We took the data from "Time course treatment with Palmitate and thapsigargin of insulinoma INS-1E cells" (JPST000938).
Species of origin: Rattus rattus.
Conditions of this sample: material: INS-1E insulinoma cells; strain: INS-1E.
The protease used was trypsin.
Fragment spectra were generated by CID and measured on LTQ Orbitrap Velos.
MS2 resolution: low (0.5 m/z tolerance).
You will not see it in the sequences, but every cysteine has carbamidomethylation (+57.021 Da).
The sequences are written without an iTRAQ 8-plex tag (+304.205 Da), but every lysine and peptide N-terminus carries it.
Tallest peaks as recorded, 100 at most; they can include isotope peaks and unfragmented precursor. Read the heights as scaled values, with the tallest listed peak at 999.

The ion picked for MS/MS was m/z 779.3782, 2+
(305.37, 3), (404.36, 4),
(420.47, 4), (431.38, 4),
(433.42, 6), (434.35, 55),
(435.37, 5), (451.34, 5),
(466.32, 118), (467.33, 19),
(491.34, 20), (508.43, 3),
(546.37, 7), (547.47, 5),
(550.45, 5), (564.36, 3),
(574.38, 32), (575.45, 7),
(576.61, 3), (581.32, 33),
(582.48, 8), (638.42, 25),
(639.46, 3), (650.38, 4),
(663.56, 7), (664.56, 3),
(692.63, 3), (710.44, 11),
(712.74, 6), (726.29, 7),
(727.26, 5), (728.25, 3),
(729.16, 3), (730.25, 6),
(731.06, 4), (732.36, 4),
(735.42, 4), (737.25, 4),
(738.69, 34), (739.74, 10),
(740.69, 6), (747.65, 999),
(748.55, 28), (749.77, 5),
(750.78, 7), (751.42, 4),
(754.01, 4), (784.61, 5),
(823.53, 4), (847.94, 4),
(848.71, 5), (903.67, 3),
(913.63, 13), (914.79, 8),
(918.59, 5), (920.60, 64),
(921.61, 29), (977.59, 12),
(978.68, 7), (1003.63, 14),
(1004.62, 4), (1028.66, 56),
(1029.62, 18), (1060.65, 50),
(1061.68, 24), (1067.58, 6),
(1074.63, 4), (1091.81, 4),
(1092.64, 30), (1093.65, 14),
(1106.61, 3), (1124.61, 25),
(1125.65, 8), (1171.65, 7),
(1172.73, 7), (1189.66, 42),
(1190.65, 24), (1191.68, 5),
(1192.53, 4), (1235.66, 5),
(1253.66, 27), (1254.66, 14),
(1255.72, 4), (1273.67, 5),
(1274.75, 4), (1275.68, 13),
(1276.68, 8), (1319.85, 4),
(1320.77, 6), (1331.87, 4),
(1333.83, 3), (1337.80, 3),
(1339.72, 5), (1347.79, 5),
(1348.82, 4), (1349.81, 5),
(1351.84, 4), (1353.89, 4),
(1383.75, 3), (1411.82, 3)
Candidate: EGM[Oxidation]PLEDYQR, probability 99%
Calculated monoisotopic mass: 1556.7448 Da | Error: -1.9 ppm | Matched intensity: 20% | Neutral mass: 1556.742 Da | Stretches of unproven order: G2-M3, P4-E6, Y8-R10
Fragment annotation:
m/z 466.32: y3
m/z 920.60: y7
m/z 434.35: b1
m/z 581.32: y4
m/z 1092.64: b7
m/z 921.61: y7 iso1
m/z 638.42: b3
m/z 1124.61: y9
m/z 467.33: y3 iso1
m/z 1093.65: b7 iso1
m/z 582.48: y4 iso1
m/z 1125.65: y9 iso1
m/z 435.37: b1 iso1
m/z 639.46: b3 iso1